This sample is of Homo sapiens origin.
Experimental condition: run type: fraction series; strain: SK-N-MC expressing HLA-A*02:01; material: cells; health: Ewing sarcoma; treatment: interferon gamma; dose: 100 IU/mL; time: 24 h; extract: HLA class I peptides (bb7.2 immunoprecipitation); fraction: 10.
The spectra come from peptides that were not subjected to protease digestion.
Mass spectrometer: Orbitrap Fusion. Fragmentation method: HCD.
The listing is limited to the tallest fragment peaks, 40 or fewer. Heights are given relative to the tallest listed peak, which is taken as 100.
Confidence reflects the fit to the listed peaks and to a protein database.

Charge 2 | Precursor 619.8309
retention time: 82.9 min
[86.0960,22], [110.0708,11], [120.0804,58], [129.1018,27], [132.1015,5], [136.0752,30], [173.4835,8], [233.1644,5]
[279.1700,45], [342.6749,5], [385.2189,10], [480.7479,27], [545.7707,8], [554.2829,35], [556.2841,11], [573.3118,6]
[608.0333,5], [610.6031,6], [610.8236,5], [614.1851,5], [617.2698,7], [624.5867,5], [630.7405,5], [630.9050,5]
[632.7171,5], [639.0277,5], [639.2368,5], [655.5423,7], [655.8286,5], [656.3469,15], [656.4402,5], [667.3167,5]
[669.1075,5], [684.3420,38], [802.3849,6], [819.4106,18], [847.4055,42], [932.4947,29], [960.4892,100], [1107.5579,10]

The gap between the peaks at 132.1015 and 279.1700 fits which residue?
gap=147.0685; residue=phenylalanine (F); residue mass=147.0684

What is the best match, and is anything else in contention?
RLDGNQYLFL
Confidence: 0.99

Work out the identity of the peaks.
{"132.1015": "y1", "279.1700": "y2", "385.2189": "b3", "556.2841": "b5", "684.3420": "b6", "342.6749": "b6^2", "847.4055": "b7", "960.4892": "b8", "480.7479": "b8^2", "1107.5579": "b9", "554.2829": "b9^2", "667.3167": "b6-NH3", "545.7707": "b9-NH3^2", "656.3469": "a6", "819.4106": "a7", "932.4947": "a8", "610.8236": "precursor-H2O^2", "86.0960": "L/I immonium", "120.0804": "F immonium", "136.0752": "Y immonium"}

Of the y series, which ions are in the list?
y1 and y2.

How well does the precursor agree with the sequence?
The error is +1.4 ppm relative to the theoretical m/z of 619.8300.

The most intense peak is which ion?
Assignment for m/z 960.4892: b8, i.e. the first 8 residues (RLDGNQYL), charge 1+.